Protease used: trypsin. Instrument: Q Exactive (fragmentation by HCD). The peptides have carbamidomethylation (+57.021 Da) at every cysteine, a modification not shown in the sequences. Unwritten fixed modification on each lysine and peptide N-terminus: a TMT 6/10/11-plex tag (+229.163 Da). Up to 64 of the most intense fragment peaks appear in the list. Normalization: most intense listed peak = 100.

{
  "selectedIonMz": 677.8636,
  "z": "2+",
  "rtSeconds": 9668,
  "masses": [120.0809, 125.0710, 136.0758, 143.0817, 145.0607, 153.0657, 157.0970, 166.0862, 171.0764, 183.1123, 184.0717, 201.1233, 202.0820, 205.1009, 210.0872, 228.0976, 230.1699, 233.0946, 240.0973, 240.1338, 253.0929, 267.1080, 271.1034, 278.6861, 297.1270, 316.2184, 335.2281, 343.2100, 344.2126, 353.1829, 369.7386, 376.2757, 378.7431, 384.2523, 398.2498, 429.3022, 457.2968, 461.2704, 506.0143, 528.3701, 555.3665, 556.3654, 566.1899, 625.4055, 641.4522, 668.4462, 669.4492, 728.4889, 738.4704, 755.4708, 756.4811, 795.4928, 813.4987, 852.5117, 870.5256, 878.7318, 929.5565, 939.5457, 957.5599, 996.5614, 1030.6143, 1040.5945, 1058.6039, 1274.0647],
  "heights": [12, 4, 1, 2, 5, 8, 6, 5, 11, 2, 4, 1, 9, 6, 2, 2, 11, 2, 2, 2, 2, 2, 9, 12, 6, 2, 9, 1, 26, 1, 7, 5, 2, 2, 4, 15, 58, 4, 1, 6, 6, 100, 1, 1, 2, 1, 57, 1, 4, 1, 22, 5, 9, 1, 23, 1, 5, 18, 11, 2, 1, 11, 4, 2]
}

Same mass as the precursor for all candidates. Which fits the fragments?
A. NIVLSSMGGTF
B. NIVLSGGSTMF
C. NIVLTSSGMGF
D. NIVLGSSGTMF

B fits best. Matching b and y ions: 6 for A, 11 for B, 5 for C and 9 for D.

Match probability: 99%
Labelled peaks: F immonium 120.0809, int. SG 145.0607, y1 166.0862, int. LS-H2O 183.1123, int. SGG-H2O 184.0717, int. LS 201.1233, int. SGG 202.0820, int. TM-CO 205.1009, tag ion 230.1699, int. TM 233.0946, y2 297.1270, a1 316.2184, b1 344.2126, a2 429.3022, b2 457.2968, a3 528.3701, b3 556.3654, a4 641.4522, b4 669.4492, a5 728.4889, b5-H2O 738.4704, b5 756.4811, b6-H2O 795.4928, b6 813.4987, b7-H2O 852.5117, b7 870.5256, a8 929.5565, b8-H2O 939.5457, b8 957.5599, a9 1030.6143, b9-H2O 1040.5945, b9 1058.6039